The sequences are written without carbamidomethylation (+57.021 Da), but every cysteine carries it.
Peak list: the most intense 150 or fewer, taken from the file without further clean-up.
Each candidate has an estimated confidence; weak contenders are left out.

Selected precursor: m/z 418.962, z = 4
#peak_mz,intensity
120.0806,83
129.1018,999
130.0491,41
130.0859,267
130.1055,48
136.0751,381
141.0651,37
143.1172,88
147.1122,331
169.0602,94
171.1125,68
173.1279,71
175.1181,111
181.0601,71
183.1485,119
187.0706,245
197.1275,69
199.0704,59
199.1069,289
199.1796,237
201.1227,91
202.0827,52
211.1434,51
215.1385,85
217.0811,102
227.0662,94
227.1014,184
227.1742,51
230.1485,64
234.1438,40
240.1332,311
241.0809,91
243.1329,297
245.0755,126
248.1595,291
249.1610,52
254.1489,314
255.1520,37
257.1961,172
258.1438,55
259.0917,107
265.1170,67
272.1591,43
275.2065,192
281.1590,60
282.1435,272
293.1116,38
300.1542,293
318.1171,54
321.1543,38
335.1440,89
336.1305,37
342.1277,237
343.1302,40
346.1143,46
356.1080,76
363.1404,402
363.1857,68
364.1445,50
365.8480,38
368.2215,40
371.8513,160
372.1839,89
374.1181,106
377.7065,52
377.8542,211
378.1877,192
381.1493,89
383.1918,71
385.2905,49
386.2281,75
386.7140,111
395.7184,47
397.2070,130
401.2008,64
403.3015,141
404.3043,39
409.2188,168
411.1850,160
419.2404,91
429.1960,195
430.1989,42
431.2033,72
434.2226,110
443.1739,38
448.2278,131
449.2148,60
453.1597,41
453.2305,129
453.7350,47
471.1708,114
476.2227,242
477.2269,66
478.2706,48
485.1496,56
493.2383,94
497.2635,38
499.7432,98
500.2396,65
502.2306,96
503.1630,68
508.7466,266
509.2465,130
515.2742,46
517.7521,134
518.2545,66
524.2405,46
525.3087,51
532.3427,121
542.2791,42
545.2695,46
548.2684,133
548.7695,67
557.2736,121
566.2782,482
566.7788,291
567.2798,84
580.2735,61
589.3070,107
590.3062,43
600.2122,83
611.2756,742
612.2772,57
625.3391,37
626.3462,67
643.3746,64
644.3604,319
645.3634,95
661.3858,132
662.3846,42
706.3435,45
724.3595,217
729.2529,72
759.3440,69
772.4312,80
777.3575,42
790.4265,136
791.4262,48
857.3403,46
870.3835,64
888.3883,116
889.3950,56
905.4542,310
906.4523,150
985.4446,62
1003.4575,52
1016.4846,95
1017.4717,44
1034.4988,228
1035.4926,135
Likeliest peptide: EGLELPEDEEEKKK - 99%
Modified residues: none
Theoretical neutral mass: 1671.8203 Da
Matched intensity: 46%
Backbone bonds with an ion: 12 of 13
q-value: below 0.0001
Observed mass: 1671.819 Da
Order taken from the database: E1-G2
Fragment matches: y1-H2O = 129.10; y9(2+) = 566.28; y1 = 147.11; y5-NH3 = 644.36; y7 = 905.45; b3 = 300.15; y9(2+) 13C = 566.78; b3-H2O = 282.14; y1-NH3 = 130.09; y8-H2O(2+) = 508.75; b2 = 187.07; int(PED) = 342.13; y8 = 1034.50; y9(3+) = 377.85; b4 = 429.20; y9(3+) 13C = 378.19; y2 = 275.21; y2-H2O = 257.20; b4-H2O = 411.19; y7 13C = 906.45; y3 = 403.30; y6 = 790.43; y8(2+) = 517.75; y5 = 661.39; y8-H2O(2+) 13C = 509.25; y7(2+) = 453.23; y4 = 532.34; y9-H2O(2+) = 557.27; int(PEDE) = 471.17; y6-H2O(2+) = 386.71; int(EDE) = 374.12; y5-NH3 13C = 645.36; y8-H2O = 1016.48; b2-H2O = 169.06; y9(2+) 13C2 = 567.28; int(PEDEE) = 600.21; int(EDE-H2O) = 356.11; int(PEDEEE) = 729.25; int(EDEE) = 503.16; y8(2+) 13C = 518.25; a4 = 401.20; y5-H2O = 643.37; y3-H2O = 385.29; y6 13C = 791.43; y1-H2O 13C = 130.11; y6(2+) = 395.72; y7(2+) 13C = 453.74; y8-NH3 = 1017.47; a3 = 272.16; y5 13C = 662.38; b5 = 542.28; b4 13C = 430.20; int(PED) 13C = 343.13; y3 13C = 404.30

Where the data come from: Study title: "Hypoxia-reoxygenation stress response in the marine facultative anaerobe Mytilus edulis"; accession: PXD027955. Source organism: Mytilus edulis. Experimental condition: material: digestive gland mitochondria; extract: phosphoprotein enrichment; treatment: normoxic control. Proteolytic enzyme: trypsin. The spectra were recorded on Q Exactive.